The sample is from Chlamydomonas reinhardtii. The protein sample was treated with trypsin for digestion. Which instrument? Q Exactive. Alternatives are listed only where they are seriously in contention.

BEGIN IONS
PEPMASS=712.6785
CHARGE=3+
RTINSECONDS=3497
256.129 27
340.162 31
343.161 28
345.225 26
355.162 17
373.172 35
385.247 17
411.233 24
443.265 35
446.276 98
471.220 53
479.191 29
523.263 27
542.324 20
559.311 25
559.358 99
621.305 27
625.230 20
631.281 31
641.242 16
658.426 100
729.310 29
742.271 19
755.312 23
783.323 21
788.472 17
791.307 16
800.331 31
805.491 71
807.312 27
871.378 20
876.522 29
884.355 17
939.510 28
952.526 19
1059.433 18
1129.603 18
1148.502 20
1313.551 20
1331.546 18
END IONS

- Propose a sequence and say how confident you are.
  AGEAAAEEAAEEMAFVLTAVR 0.99

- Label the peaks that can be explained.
  345.225 (y3); 446.276 (y4); 559.358 (y5); 658.426 (y6); 805.491 (y7); 876.522 (y8); 471.220 (b6); 729.310 (b8); 800.331 (b9); 871.378 (b10); 1331.546 (b14); 542.324 (y5-17); 788.472 (y7-17); 1313.551 (b14-18); 343.161 (int. EAAA); 385.247 (int. VLTA)

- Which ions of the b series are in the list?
  b6, b8, b9, b10 and b14.